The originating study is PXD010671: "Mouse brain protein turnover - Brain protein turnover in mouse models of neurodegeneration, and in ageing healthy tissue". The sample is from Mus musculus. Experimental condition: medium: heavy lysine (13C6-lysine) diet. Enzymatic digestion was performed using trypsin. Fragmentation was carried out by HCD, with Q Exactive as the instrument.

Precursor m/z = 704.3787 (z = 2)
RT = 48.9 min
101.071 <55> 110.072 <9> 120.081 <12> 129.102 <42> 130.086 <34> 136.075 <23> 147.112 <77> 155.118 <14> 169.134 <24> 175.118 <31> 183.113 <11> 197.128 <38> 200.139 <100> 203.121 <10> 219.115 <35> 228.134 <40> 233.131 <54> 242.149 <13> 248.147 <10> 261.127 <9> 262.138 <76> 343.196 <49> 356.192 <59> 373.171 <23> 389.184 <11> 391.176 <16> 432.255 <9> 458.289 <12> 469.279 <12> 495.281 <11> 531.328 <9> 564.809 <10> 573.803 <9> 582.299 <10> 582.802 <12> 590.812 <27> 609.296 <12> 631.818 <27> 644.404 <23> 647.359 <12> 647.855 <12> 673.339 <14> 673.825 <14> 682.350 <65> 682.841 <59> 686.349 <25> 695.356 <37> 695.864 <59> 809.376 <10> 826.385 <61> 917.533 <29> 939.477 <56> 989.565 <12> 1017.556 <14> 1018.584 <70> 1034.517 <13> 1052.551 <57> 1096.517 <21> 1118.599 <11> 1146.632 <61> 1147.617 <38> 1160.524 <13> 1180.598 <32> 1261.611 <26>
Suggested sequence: no confident match
Neutral mass: 1406.743 Da